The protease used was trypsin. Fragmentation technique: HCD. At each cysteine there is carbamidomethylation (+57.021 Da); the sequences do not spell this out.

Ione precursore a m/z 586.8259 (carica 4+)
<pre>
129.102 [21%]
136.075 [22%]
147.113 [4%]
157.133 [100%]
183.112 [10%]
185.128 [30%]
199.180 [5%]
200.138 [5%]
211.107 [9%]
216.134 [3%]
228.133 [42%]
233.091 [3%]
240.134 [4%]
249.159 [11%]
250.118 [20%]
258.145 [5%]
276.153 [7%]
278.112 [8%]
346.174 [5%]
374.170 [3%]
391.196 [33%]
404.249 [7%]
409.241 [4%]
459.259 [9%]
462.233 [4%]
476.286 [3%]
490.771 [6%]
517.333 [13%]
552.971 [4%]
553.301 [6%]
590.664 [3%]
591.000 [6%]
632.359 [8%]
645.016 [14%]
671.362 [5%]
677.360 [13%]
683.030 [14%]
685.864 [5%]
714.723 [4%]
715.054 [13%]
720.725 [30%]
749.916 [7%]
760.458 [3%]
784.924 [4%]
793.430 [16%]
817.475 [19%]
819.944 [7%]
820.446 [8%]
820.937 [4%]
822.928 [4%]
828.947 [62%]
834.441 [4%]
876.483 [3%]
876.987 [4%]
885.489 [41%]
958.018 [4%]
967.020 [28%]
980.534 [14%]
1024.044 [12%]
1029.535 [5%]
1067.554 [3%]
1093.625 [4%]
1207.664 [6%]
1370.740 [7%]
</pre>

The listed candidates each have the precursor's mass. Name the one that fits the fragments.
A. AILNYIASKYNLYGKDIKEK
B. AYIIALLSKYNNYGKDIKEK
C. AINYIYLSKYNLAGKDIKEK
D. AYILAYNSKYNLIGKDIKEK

It is A, AILNYIASKYNLYGKDIKEK. In terms of matched b and y ions, the counts are 25 for A, 10 for B, 13 for C and 8 for D.

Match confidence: 99%
Marked peaks: {"y1-H2O+": 129.102, "Imm-Y": 136.075, "y1+": 147.113, "a2+": 157.133, "b2+": 185.128, "int LN-CO": 200.138, "int SK": 216.134, "int LN": 228.133, "int NY-CO": 250.118, "y2-H2O+": 258.145, "y2+": 276.153, "int NY": 278.112, "int LNY": 391.196, "y3+": 404.249, "y7++": 409.241, "int NYIA": 462.233, "y8++": 490.771, "y4+": 517.333, "y14+++": 552.971, "y14+++ isotope": 553.301, "y15+++": 590.664, "y15+++ isotope": 591.000, "y5+": 632.359, "y16+++": 645.016, "y11-NH3++": 677.360, "y17+++": 683.030, "y11++": 685.864, "y18+++": 720.725, "y12++": 749.916, "y6+": 760.458, "y13-NH3++": 784.924, "y13++": 793.430, "y7+": 817.475, "y14-H2O++": 819.944, "y14-H2O++ isotope": 820.446, "y14++": 828.947, "y15-H2O++": 876.483, "y15-H2O++ isotope": 876.987, "y15++": 885.489, "y16-H2O++": 958.018, "y16++": 967.020, "y8+": 980.534, "y17++": 1024.044, "y9+": 1093.625, "y10+": 1207.664}